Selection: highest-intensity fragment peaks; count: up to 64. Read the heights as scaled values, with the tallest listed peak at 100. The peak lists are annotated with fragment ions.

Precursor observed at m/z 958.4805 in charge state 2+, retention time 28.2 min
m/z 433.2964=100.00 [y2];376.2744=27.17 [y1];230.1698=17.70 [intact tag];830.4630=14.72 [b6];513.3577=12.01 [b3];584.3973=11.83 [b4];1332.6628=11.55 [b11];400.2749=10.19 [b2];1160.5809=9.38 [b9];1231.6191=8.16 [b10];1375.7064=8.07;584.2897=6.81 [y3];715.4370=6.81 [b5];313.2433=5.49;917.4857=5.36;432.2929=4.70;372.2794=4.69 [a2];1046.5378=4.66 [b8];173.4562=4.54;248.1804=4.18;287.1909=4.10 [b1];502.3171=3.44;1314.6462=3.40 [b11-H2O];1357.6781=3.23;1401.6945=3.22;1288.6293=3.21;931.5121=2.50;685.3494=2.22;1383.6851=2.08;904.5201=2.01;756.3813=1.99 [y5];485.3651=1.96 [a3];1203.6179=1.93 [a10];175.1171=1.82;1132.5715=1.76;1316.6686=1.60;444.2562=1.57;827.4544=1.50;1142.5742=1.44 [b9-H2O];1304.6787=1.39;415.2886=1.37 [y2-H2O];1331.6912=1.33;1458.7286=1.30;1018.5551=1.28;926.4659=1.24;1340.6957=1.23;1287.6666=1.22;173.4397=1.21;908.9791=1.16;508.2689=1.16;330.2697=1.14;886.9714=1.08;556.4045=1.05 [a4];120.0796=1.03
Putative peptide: (tmt)-GILAMDESNATC(triox)GK(tmt) (probable, 90%)
Formula: C72[13C]8H136N18[15N]2O29S2
Intensity explained: 77%
Bond coverage: 12 of 13
Precursor neutral mass: 1914.946 Da
Residues the ladder does not order: E7-S8

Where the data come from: The sample derives from Arabidopsis thaliana. The sample was digested using trypsin. Acquisition details: instrument Q Exactive, fragmentation HCD.